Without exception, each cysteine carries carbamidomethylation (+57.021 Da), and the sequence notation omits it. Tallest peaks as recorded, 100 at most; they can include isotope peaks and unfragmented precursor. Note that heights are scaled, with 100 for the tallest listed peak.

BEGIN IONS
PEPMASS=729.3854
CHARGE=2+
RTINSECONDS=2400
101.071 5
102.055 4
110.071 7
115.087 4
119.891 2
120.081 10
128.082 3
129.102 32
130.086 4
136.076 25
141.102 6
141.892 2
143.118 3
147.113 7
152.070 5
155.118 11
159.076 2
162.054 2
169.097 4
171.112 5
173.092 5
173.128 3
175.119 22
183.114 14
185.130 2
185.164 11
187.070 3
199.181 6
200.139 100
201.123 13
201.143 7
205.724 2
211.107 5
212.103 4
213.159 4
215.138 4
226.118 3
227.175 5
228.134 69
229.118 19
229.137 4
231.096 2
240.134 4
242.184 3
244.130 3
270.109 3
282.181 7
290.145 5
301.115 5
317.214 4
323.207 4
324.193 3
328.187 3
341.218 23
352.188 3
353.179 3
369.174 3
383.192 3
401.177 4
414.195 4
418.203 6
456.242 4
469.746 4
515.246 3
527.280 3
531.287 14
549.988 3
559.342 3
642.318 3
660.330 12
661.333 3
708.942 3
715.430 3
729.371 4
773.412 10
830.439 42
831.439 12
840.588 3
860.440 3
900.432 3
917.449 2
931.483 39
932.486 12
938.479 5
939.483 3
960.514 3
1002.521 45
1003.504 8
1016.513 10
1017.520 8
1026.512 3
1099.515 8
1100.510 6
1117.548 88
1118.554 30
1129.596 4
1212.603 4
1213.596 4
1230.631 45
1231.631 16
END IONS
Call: NLIDATGLELQDR (0.99)
Molecular formula: C61H104N18O23
Precursor error: +2.8 ppm
Explained intensity: 69%
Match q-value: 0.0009
Protein match: Small ribosomal subunit protein uS5 (rpsE, E6MHK9)
Location: 4-16
Taxon: Pseudoramibacter alactolyticus
Explained peaks: 101.071 (immonium Q), 102.055 (immonium E), 143.118 (GL-CO internal), 159.076 (TG internal), 171.112 (GL internal), 173.092 (AT internal), 175.119 (y(1)), 187.070 (DA internal), 199.181 (LI-CO internal), 200.139 (a(2)), 201.123 (ID-CO internal), 201.143 (a(2) isotope), 211.107 (b(2)-NH3), 227.175 (LI internal), 228.134 (b(2)), 229.118 (ID internal), 229.137 (b(2) isotope), 290.145 (y(2)), 323.207 (b(3)-H2O), 324.193 (b(3)-NH3), 341.218 (b(3)), 401.177 (y(3)-NH3), 418.203 (y(3)), 456.242 (b(4)), 527.280 (b(5)), 531.287 (y(4)), 642.318 (y(5)-H2O), 660.330 (y(5)), 661.333 (y(5) isotope), 773.412 (y(6)), 830.439 (y(7)), 831.439 (y(7) isotope), 931.483 (y(8)), 932.486 (y(8) isotope), 1002.521 (y(9)), 1117.548 (y(10)), 1118.554 (y(10) isotope), 1230.631 (y(11)), 1231.631 (y(11) isotope)

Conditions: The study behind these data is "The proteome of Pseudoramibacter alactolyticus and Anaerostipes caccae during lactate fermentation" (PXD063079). Organisms in this study: Anaerostipes caccae and Pseudoramibacter alactolyticus. Sample details: material: cells; time: mid-exponential phase. For digestion, trypsin was used. Fragment spectra were generated by HCD and measured on Q Exactive.